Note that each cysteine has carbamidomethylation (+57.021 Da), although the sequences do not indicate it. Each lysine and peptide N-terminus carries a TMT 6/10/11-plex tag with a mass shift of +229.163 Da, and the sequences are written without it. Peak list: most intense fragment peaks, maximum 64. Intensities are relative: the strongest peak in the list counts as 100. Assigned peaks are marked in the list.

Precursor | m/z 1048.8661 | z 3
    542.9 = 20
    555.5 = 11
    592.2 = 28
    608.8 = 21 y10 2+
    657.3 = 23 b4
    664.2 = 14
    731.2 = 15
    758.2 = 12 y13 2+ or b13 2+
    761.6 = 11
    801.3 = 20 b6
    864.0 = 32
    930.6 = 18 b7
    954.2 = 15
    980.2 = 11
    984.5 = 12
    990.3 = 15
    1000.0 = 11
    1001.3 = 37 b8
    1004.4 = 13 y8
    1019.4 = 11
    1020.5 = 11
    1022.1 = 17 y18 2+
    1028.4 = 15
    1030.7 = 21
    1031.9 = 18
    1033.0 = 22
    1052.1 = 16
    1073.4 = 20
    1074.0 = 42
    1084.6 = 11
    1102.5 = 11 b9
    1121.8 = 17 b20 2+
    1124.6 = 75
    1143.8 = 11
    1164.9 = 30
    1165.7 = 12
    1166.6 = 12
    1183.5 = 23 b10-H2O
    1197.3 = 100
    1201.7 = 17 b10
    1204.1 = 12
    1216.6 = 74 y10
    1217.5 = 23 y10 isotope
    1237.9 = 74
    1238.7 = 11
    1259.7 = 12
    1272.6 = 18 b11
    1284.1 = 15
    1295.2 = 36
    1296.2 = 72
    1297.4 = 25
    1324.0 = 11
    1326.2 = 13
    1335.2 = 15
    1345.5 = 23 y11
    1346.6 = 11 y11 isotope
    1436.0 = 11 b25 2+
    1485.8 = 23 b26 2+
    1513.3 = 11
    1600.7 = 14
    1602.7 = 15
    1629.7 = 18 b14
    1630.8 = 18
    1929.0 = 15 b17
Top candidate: SQLVSGEATVAELDGLEPDTEYTVHVR, probability 0.99
Modified residues: only the fixed ones | Formula: C133[13C]4H219N34[15N]O49 | Calculated mass: 3143.5825 Da | Error: -1.9 ppm | Intensity explained: 31% | Bonds covered: 14 of 26 | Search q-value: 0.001 | Organism: Homo sapiens | Order taken from the database: S1-V4, S5-G6, E12-D14, G15-L16, P18-D19, E21-H25

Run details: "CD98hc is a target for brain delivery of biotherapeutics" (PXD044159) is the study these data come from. Sample origin: Homo sapiens. Protein digestion was performed with trypsin. Fragmentation by CID; spectra measured on Orbitrap Fusion. The fragment scans are low resolution (about ±0.5 m/z).